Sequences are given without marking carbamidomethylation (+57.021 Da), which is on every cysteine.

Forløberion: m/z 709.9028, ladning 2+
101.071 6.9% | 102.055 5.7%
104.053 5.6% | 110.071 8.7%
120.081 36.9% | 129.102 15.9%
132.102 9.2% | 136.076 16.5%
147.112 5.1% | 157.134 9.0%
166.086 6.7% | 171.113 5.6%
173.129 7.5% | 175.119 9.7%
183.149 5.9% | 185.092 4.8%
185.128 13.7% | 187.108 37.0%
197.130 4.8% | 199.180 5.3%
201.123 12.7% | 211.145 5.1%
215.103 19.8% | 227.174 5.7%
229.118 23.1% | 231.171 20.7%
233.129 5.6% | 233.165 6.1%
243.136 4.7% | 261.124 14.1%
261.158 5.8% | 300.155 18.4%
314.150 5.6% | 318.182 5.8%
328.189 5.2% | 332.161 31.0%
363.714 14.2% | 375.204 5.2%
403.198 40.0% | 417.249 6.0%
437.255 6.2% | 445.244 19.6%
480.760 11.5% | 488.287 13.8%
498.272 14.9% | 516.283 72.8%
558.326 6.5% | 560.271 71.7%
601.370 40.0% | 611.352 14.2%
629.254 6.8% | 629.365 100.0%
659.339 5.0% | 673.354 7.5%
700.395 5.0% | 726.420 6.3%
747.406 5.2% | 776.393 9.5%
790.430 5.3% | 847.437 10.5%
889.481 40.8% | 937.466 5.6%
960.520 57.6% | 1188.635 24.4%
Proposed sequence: LPSFAIPYAIDVL
Confidence: very strong, 99%
Modified residues: none
Calculated mass: 1417.7857 Da
Matched intensity: 80%
Bond coverage: 9 of 12
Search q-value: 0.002
Protein's organism: Homo sapiens
Neutral mass: 1417.791 Da
Peptide ends: one end was not made by the enzyme
Peak labels:
  120.081 Imm-F
  132.102 y1
  136.076 Imm-Y
  157.134 int(AI-CO)
  183.149 a2
  185.092 int(PS)
  185.128 int(AI)
  187.108 int(DV-CO)
  201.123 int(ID-CO)
  211.145 b2
  215.103 int(DV)
  229.118 int(ID)
  231.171 y2
  233.129 int(PY-CO)
  261.124 int(PY)
  300.155 int(AID)
  314.150 int(PSF-H2O)
  328.189 y3-H2O
  332.161 int(PSF)
  403.198 int(PSFA)
  417.249 a4
  445.244 b4
  488.287 a5
  498.272 b5-H2O
  516.283 b5
  560.271 int(PYAID)
  601.370 a6
  611.352 b6-H2O
  629.365 b6
  659.339 int(PYAIDV)
  726.420 b7
  790.430 y7
  889.481 b8
  960.520 b9
  1188.635 b11

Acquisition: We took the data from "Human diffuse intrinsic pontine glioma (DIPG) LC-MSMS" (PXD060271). Taxonomy: Homo sapiens. Cleaved with trypsin. Mass spectrometer: Q Exactive HF. Fragmentation method: HCD.